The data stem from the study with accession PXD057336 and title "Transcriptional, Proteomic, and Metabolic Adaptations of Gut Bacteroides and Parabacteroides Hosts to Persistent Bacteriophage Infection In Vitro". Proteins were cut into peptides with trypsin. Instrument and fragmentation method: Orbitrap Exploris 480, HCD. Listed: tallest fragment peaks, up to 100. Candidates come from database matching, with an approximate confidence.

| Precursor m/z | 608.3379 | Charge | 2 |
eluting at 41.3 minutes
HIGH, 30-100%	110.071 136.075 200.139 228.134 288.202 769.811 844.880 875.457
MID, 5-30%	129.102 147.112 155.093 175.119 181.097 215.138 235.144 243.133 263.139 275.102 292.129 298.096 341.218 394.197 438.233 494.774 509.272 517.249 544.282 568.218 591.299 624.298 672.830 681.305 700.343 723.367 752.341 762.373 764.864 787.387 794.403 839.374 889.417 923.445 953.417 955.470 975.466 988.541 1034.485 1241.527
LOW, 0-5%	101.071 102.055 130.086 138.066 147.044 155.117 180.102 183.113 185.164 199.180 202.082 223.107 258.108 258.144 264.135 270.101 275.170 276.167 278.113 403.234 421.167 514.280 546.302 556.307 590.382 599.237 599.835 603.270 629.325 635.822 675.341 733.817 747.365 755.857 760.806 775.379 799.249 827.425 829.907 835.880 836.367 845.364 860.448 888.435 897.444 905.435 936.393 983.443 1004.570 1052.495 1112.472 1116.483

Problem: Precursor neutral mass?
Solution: Applying (m/z − 1.00728) × 2 yields 1214.661 Da.

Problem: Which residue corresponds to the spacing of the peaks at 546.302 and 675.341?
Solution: Gap: 129.039 | Match: glutamate (E) | Residue mass: 129.043

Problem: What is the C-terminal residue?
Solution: Residue: lysine (K).

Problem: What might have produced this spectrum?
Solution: NIILSEENRK
Probability: 0.99

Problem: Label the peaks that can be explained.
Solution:
200.14 a(2)
875.46 y(7)
228.13 b(2)
988.54 y(8)
762.37 y(6)
341.22 b(3)
129.10 y(1)-18
147.11 y(1)
494.77 y(8)(2+)
438.23 y(7)(2+)
130.09 y(1)-17
675.34 y(5)
102.06 Imm-E
546.30 y(4)
Likely also present: YQEAVDAYQK [z=2] - y(2) 275.17, b(2) 292.13, y(4) 509.27, y(5) 624.30, y(6) 723.37, y(7) 794.40, y(8) 923.45